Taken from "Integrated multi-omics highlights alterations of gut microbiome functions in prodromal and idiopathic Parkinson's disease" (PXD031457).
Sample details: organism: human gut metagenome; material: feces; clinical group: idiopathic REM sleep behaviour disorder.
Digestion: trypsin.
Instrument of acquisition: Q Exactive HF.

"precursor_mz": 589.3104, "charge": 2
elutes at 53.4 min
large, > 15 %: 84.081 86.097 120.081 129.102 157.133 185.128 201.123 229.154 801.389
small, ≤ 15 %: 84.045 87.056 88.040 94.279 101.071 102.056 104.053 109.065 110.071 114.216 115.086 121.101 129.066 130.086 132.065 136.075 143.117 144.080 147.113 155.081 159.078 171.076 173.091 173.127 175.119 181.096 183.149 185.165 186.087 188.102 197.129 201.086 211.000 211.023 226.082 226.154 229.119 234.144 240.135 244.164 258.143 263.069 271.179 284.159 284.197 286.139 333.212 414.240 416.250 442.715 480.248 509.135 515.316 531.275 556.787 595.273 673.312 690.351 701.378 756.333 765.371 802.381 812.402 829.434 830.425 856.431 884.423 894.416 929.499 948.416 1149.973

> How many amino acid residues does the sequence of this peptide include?
11 residues long.

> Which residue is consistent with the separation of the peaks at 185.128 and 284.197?
The peaks are 99.069 apart, matching valine (V) with residue mass 99.068.

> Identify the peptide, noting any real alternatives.
ALVEGIN(deam)M(ox)VSK, 99%

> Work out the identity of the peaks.
84.05 is E-H2O immonium, 84.08 is K-NH3 immonium, 86.10 is L/I immonium, 102.06 is E immonium, 104.05 is M immonium, 129.10 is y1-H2O, 130.09 is y1-NH3, 147.11 is y1, 157.13 is a2, 185.13 is b2, 234.14 is y2, 284.20 is b3, 286.14 is internal VEG, 333.21 is y3, 416.25 is y4-CH4SO, 480.25 is y4, 531.28 is y5-CH4SO, 595.27 is y5, 690.35 is y6-H2O, 701.38 is y7-CH4SO, 765.37 is y7, 830.43 is y8-CH4SO, 894.42 is y8

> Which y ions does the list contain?
y1, y2, y3, y4, y5, y7 and y8.